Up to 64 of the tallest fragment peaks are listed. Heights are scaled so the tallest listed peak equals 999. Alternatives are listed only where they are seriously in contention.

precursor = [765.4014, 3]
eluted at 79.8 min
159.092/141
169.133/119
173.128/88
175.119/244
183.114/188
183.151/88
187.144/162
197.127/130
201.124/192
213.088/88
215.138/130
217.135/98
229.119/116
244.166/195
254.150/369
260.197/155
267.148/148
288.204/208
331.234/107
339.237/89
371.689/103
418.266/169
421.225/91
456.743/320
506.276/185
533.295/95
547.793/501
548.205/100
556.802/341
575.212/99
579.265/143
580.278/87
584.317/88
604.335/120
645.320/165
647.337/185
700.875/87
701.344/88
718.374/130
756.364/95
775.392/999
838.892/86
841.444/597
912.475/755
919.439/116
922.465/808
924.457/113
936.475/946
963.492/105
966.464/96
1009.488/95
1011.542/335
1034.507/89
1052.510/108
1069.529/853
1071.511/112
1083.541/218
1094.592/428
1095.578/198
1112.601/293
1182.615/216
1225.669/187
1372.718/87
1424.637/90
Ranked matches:
#1 KGSGLDSPVAVTIFFGANDSALK: 90%
PTMs: none | Formula: C103H164N26O33 | Theoretical neutral mass: 2293.1954 Da | Precursor error: -5.7 ppm | Share of listed intensity explained: 69% | Organism: Bos taurus | Stretches of unproven order: G2-S7, L22-K23
Marked peaks:
169.13: int. PV-CO
187.14: int. TI-CO
197.13: int. PV
201.12: y4-NH3^2
215.14: int. TI
229.12: int. LD
260.20: y2
267.15: y5^2
331.23: y3
371.69: b8^2
418.27: y4
421.23: b9^2
456.74: b10^2
506.28: b11^2
533.30: y5
547.79: b12-H2O^2
556.80: b12^2
604.34: b13-H2O^2
645.32: b7
647.34: y6
701.34: y7-NH3
718.37: y7
775.39: y8
841.44: b9
912.48: b10
922.47: y9
1009.49: b21-NH3^2
1011.54: b11
1052.51: y10-NH3
1069.53: y10
1083.54: y22^2
1094.59: b12-H2O
1095.58: b12-NH3
1112.60: b12
1182.62: y11
1225.67: b13

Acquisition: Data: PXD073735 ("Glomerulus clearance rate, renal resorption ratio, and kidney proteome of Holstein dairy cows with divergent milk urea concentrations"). The biological source of the sample is Bos taurus. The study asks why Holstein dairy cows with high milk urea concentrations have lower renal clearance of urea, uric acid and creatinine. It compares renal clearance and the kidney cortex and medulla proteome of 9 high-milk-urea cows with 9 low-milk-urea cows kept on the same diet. Experimental condition: strain: German Holstein; material: kidney cortex and medulla; medium: total mixed ration, 15% crude protein. Cleaved with trypsin. The mass spectrometer used for acquisition was Q Exactive HF.